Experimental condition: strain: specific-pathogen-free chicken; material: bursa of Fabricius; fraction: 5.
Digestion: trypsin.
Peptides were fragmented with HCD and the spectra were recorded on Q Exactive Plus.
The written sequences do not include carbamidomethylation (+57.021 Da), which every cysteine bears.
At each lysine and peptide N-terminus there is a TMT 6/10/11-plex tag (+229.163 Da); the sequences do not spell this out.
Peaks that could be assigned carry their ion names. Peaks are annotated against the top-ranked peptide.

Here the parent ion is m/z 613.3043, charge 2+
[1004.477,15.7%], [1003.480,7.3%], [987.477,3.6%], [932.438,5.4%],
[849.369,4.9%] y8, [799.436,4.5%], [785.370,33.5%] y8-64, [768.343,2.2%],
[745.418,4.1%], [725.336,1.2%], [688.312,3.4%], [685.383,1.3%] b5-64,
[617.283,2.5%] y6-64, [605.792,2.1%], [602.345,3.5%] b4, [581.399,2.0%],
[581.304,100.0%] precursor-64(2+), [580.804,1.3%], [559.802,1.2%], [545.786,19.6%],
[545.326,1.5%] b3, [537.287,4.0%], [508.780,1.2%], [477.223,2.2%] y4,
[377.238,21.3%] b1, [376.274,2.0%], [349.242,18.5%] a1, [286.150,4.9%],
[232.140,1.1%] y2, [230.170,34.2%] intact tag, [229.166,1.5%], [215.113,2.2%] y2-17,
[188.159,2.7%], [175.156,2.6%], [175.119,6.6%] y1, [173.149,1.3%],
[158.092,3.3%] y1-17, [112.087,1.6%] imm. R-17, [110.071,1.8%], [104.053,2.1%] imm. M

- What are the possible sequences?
  FPAGM[Oxidation]NMGR [95%]

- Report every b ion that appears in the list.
  b1, b3 and b4.